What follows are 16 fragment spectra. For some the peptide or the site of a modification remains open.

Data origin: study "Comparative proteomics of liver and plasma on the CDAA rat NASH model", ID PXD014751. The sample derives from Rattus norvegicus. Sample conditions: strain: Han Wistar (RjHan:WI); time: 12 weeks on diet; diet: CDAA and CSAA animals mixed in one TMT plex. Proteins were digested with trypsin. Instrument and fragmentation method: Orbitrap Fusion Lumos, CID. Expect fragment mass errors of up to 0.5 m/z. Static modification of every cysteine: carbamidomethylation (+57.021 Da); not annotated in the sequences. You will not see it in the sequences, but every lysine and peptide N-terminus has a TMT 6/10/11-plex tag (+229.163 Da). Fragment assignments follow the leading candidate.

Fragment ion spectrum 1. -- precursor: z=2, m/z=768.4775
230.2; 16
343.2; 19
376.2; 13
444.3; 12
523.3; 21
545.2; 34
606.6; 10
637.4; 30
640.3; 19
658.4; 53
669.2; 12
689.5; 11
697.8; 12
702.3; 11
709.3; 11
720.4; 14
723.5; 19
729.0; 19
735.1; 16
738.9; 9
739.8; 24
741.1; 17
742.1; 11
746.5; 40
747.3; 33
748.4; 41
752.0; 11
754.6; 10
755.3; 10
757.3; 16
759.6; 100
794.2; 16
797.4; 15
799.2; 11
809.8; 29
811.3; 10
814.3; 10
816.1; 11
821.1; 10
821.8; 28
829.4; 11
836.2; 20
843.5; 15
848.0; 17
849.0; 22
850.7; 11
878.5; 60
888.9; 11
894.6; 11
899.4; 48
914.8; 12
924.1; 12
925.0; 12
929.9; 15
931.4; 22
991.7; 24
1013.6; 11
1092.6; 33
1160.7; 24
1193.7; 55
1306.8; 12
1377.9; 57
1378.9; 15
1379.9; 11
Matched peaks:
mz,ion
376.2,y1 +K
523.3,y2 +F
637.4,y3 +N
878.5,y5 +LQ
991.7,y6 +I
1092.6,y7 +T
1193.7,y8 +T
343.2,b1 +L
444.3,b2 +T
545.2,b3 +T
658.4,b4 +I
1013.6,b7 +LQN
1160.7,b8 +F
748.4,y4-NH3
640.3,b4-H2O
759.6,p-H2O 2+
Sequence: LTTILQNFK [very strong]

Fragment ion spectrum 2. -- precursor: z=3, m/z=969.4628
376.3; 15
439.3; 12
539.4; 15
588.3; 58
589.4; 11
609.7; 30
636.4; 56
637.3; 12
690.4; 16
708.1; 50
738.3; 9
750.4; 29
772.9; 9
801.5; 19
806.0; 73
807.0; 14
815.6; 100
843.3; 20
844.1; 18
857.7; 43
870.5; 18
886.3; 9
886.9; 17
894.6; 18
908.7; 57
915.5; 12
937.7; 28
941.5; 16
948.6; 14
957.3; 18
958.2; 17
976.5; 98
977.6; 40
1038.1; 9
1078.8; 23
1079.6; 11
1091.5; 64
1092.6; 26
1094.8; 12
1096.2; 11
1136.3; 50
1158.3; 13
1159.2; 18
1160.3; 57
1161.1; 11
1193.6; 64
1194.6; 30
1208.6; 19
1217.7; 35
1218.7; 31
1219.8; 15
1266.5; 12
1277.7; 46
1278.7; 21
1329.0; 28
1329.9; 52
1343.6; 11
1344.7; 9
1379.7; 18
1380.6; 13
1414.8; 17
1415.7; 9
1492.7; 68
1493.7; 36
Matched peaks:
mz,ion
376.3,y1 +K
539.4,y2 +Y
636.4,y3 +P
750.4,y4 +N
976.5,y6 +PE
1091.5,y7 +D
1277.7,y8 +W
1414.8,y9 +H
708.1,y9 2+
857.7,y11 2+ +WI
1160.3,y16 2+
1217.7,y17 2+ +N(deam)
588.3,b3 +ENN(deam)
801.5,b5 +NV
915.5,b6 +N
1193.6,b8 +YD
1379.7,b9 +W
690.4,b9 2+
1492.7,b10 +I
815.6,b11 2+ +H
908.7,b12 2+ +W
1136.3,b16 2+
1208.6,y17-H2O 2+
589.4,b3 13C
637.3,y3 13C
977.6,y6 13C
1092.6,y7 13C
1194.6,b8 13C
1278.7,y8 13C
1380.6,b9 13C
1415.7,y9 13C
1493.7,b10 13C
Sequence: ENN(deam)NVNYDWIHWDPENPYK [weak]; else EN(deam)NNVNYDWIHWDPENPYK [very weak]; else ENNN(deam)VNYDWIHWDPENPYK [very weak]

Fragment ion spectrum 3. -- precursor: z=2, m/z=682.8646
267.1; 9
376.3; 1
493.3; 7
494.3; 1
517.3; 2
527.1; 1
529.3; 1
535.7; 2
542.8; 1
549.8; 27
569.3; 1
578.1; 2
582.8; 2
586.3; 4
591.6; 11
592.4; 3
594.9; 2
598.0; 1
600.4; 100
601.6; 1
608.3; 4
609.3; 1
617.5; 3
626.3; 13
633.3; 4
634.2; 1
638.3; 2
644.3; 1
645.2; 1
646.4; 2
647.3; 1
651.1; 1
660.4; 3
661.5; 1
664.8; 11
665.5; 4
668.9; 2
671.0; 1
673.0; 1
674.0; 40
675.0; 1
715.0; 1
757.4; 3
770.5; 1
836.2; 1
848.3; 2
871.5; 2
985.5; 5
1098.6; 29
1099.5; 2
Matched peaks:
mz,ion
267.1,y2 +TF
608.3,y5 +NNL
757.4,b5
871.5,b6 +N
985.5,b7 +N
1098.6,b8 +L
626.3,b4-H2O
674.0,p-H2O 2+
609.3,y5 13C
1099.5,b8 13C
Sequence: AVEDLNNLTF [very strong]

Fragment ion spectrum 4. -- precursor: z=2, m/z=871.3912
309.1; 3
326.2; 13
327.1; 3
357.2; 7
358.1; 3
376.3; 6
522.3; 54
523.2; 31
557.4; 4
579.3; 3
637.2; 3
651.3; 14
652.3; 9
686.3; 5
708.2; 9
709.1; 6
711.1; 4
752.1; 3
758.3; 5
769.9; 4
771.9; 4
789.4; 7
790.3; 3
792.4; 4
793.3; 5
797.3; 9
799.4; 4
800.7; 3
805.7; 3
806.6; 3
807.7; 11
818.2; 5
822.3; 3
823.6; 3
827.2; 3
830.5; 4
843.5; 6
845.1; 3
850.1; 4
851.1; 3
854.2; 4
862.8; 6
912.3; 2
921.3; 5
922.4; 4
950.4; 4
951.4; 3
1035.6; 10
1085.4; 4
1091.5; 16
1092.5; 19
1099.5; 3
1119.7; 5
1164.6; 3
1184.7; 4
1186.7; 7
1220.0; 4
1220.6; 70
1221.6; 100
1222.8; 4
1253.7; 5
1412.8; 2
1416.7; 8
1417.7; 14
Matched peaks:
mz,ion
326.2,y2 +CF
651.3,y5 +EPV
792.4,b4
921.3,b5 +E
1091.5,b7 +GL
1220.6,b8 +E
1416.7,b10 +PV
309.1,y2-NH3
522.3,y4 or a2
922.4,b5 13C
Sequence: CCLEEGLEPVCF [moderate]

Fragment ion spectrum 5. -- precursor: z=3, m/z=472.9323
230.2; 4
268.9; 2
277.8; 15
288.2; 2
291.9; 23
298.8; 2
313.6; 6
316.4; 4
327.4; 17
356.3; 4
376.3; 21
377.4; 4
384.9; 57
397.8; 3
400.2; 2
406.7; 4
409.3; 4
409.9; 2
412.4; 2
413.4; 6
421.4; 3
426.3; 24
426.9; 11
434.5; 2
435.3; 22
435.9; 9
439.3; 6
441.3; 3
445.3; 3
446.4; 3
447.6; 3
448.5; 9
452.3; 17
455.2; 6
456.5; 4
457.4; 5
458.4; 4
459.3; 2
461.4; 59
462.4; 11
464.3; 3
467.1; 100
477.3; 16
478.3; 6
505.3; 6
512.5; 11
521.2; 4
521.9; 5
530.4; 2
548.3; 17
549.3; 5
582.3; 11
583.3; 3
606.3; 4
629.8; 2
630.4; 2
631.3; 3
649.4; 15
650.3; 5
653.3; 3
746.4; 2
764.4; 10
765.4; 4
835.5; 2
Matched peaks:
mz,ion
376.3,y1 +K
477.3,y2 +T
548.3,y3 +A
649.4,y4 +T
764.4,y5 +D
835.5,y6 +A
445.3,b2 +QS
582.3,b3 +H
291.9,b3 2+
653.3,b4 +A
327.4,b4 2+
384.9,b5 2+ +D
435.3,b6 2+ +T
426.3,b6-H2O 2+
467.1,p-H2O 3+
377.4,y1 13C
478.3,y2 13C
549.3,y3 13C
583.3,b3 13C
650.3,y4 13C
765.4,y5 13C
Sequence: QSHADTATK [very strong]

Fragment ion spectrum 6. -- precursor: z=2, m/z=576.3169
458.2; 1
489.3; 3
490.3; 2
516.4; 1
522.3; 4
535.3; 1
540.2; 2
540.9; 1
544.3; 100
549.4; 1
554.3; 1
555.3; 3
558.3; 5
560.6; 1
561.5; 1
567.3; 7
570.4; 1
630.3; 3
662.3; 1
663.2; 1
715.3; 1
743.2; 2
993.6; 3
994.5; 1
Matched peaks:
mz,ion
522.3,y4
630.3,b4
567.3,p-H2O 2+
Sequence: ATVEIM(ox)SR [weak]

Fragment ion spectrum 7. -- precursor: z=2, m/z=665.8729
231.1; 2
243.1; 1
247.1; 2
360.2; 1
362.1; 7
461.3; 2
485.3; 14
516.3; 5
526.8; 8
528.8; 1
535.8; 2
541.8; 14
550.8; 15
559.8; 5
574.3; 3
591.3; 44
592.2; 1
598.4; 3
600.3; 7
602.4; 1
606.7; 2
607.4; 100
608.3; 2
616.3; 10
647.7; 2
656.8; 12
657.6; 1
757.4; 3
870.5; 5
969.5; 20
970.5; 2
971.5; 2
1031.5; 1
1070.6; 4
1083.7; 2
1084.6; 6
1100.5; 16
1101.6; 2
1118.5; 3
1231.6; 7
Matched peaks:
mz,ion
362.1,y3 +TEL
461.3,y4 +V
574.3,y5 +L
757.4,b5
870.5,b6 +L
969.5,b7 +V
1070.6,b8 +T
243.1,y2-H2O
616.3,a4
656.8,p-H2O 2+
Sequence: NQDGLLVTEL [strong]

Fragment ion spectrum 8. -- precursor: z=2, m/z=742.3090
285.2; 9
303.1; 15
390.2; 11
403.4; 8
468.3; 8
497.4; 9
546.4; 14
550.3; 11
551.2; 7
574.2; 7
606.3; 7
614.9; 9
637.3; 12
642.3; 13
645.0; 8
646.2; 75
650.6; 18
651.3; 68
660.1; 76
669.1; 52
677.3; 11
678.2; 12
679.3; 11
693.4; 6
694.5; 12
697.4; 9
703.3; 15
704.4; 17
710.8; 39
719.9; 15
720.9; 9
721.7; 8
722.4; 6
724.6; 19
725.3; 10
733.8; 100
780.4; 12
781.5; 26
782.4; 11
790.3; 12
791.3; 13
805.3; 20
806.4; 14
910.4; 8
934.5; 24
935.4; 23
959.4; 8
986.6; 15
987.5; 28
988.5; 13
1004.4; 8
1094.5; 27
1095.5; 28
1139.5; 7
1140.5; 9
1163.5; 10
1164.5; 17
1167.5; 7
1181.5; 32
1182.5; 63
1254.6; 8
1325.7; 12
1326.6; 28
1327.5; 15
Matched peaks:
mz,ion
303.1,y2 +HF
390.2,y3 +S
550.3,y4 +C
679.3,y5 +E
1139.5,y9
606.3,b3 +DTC
677.3,b4 +A
805.3,b5 +Q
934.5,b6 +E
1094.5,b7 +C
1181.5,b8 +S
660.1,b9 2+ +H
285.2,y2-H2O
790.3,y6-NH3
1163.5,b8-H2O
1164.5,b8-NH3
Sequence: DTCAQECSHF [very strong]

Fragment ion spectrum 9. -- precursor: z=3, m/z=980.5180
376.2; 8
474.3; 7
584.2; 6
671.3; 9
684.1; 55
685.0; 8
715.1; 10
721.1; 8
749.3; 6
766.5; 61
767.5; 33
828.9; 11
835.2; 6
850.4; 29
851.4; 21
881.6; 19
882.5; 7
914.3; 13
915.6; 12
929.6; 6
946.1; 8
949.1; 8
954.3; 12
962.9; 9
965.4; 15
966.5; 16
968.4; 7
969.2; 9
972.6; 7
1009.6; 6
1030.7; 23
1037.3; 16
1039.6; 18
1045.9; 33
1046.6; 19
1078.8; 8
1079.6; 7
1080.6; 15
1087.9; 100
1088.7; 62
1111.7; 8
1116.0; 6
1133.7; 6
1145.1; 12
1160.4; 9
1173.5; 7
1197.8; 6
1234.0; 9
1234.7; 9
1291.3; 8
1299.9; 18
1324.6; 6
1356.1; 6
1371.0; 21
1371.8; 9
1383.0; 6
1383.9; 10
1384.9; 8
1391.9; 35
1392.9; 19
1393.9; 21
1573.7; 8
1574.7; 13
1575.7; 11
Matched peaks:
mz,ion
376.2,y1 +K
766.5,y4 +NLY
881.6,y5 +N(deam)
1009.6,y6 +Q
684.1,y7 2+ +K
828.9,y10 2+ +SSD
915.6,y12 2+ +SS
1045.9,y14 2+ +FL
1160.4,y16 2+ +ND
1234.0,y17 2+ +F
474.3,b2 +LM
850.4,b5 +FND
1197.8,b8 +FLS
1573.7,b12
1087.9,b15 2+ +KQN(deam)
721.1,b11-H2O 2+
1078.8,b15-H2O 2+
767.5,y4 13C
882.5,y5 13C
Sequence: LMFNDFLSSSSDKQN(deam)NLYK [strong]; else LMFNDFLSSSSDKQNN(deam)LYK [very weak]

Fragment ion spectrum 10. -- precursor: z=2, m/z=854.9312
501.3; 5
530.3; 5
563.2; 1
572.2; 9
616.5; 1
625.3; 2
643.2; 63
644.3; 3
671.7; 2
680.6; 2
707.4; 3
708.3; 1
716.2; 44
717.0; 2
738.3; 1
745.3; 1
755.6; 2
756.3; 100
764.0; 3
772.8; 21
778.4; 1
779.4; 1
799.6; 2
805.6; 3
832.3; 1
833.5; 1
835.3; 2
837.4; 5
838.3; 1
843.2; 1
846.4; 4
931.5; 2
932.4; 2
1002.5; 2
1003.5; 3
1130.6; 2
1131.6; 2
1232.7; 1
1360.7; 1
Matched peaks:
mz,ion
707.4,y6
931.5,b7
1002.5,b8 +A
708.3,y6 13C
Sequence: DADLTDAAQTQALF [strong]

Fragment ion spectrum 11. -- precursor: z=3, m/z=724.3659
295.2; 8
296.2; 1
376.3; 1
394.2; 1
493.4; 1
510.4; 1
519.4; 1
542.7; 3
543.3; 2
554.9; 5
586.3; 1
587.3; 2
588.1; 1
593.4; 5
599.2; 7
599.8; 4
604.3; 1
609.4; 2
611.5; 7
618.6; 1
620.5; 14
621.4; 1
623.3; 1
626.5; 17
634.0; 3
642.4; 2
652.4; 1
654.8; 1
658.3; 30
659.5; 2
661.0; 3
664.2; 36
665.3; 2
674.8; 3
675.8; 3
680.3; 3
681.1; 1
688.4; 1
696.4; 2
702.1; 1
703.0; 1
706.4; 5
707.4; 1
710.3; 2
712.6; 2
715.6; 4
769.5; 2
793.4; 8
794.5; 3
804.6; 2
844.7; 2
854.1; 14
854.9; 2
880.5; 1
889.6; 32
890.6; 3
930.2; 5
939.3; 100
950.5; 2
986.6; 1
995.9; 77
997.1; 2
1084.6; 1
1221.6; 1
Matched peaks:
mz,ion
295.2,y2 +IY
543.3,b3 +QGQ
706.4,b4 +Y
793.4,b5 +S
554.9,b8 2+ +PM(ox)A
611.5,b9 2+ +I
854.1,b13 2+
889.6,b14 2+ +A
939.3,b15 2+ +V
995.9,b16 2+ +I
707.4,b4 13C
794.5,b5 13C
Sequence: QGQYSPM(ox)AIEEQVAVIY [strong]

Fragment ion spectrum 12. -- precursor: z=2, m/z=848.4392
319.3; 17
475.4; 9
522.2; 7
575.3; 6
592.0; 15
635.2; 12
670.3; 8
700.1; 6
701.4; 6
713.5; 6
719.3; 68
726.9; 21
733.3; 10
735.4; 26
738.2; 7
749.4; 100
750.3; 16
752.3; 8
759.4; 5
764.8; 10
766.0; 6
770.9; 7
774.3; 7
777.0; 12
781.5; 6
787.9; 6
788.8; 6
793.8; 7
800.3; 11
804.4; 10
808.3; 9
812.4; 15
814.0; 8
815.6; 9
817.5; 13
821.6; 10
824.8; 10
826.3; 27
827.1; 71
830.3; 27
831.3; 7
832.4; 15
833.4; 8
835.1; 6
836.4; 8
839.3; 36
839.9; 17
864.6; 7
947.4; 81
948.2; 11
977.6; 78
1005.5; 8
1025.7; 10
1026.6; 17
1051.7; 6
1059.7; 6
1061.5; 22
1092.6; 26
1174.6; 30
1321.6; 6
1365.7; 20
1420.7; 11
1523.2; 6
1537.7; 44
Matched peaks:
mz,ion
522.2,y4
749.4,y6 +NI
864.6,y7 +D
977.6,y8 +L
1092.6,y9 +D
1365.7,y12 +GSE
475.4,b3 +TGS
719.3,b5 +ED
832.4,b6 +L
947.4,b7 +D
1061.5,b8 +N
1174.6,b9 +I
1321.6,b10 +F
1420.7,b11 +V
701.4,b5-H2O
804.4,a6
839.3,p-H2O 2+
750.3,y6 13C
833.4,b6 13C
Sequence: TGSEDLDNIFVTR [very strong]

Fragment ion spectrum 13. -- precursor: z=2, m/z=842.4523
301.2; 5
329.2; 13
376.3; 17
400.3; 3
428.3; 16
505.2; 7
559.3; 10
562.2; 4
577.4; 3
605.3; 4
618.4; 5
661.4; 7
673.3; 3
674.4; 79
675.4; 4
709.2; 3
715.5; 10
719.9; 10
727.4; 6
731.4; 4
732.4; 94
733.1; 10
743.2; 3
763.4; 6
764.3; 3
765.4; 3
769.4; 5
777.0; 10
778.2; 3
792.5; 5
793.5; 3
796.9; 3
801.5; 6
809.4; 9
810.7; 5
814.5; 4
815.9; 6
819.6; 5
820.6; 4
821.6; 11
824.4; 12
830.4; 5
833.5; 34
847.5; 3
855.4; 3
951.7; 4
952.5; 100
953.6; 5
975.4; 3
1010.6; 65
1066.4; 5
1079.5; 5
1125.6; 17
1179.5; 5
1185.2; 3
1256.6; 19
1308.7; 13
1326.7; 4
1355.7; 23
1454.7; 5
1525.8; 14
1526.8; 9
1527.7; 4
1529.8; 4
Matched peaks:
mz,ion
376.3,y1 +K
505.2,y2 +E
618.4,y3 +L
732.4,y4 +N
847.5,y5 +N(deam)
1010.6,y6 +Y
1125.6,y7 +D
1256.6,y8 +M
1355.7,y9 +V
329.2,b1 +V
428.3,b2 +V
559.3,b3 +M
674.4,b4 +D
952.5,b6 +YN(deam)
1066.4,b7 +N
1179.5,b8 +L
1308.7,b9 +E
715.5,y4-NH3
830.4,y5-NH3
301.2,a1
400.3,a2
809.4,a5
833.5,p-H2O 2+
675.4,b4 13C
953.6,b6 13C
Sequence: VVMDYN(deam)NLEK [very strong]

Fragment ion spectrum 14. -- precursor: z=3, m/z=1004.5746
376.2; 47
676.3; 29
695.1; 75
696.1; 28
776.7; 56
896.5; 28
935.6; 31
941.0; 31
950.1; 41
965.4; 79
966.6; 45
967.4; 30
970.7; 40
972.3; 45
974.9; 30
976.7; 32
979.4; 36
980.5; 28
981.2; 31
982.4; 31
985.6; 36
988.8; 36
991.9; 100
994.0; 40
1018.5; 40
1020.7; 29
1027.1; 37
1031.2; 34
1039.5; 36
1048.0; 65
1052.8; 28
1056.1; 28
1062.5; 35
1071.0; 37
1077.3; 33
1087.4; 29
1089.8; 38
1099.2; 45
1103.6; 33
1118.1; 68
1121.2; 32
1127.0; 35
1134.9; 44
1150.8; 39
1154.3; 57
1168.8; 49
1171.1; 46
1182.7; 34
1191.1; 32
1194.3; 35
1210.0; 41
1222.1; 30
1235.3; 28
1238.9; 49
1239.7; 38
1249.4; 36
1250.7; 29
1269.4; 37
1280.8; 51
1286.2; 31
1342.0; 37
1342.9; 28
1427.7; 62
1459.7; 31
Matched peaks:
mz,ion
676.3,y6
1020.7,y9 +CLA
1459.7,y13
1171.1,y18 2+
1342.0,y21 2+ +IVE
695.1,b8 2+
776.7,b9 2+ +Y
Sequence: VIVETLFKYPITQCLAAPAVYR as its M+1 isotope [weak]

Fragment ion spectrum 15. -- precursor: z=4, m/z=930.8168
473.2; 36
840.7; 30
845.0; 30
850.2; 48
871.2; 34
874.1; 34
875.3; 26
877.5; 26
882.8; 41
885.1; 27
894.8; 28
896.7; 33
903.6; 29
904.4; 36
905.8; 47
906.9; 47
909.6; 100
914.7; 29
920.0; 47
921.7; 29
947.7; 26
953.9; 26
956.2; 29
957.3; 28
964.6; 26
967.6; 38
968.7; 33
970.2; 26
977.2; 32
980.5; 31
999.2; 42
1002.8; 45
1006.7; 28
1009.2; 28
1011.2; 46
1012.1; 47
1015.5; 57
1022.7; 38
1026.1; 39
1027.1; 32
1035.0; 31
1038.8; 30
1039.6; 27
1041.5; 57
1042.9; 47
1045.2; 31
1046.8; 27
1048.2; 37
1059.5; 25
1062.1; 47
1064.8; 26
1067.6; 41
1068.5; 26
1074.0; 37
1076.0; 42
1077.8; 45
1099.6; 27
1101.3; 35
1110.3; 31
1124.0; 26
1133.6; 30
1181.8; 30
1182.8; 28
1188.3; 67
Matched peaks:
mz,ion
473.2,y2 +PK
964.6,y12 2+
1077.8,y14 2+ +NL
840.7,b11 2+
953.9,b13 2+ +LL
1011.2,b14 2+ +D
1067.6,b15 2+ +L
1124.0,b16 2+ +I
877.5,b6-H2O
Sequence: TLNSSYKLSLNLLDLIWLEKTIPK as its M+1 isotope [weak]

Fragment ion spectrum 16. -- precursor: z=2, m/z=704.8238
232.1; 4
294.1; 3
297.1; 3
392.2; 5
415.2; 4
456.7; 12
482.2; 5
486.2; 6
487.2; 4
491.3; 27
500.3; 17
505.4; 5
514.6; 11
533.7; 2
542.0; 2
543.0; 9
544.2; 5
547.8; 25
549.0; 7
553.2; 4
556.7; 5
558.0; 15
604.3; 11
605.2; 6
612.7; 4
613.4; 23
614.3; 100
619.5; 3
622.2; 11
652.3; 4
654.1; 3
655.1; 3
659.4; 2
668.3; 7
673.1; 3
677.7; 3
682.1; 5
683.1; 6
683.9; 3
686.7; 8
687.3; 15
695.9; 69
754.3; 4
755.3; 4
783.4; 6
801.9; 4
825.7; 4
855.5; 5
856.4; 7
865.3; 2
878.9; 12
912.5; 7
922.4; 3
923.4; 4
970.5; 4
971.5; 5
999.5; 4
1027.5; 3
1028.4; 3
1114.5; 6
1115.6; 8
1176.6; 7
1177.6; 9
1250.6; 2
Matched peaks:
mz,ion
297.1,y2 +DY
482.2,b2 +DH
668.3,b4 +SV
783.4,b5 +D
912.5,b6 +E
456.7,b6 2+
999.5,b7 +S
500.3,b7 2+
614.3,b9 2+ +LD
491.3,b7-H2O 2+
547.8,b8-H2O 2+
971.5,a7
695.9,p-H2O 2+
Sequence: DHSVDESLDY [very strong]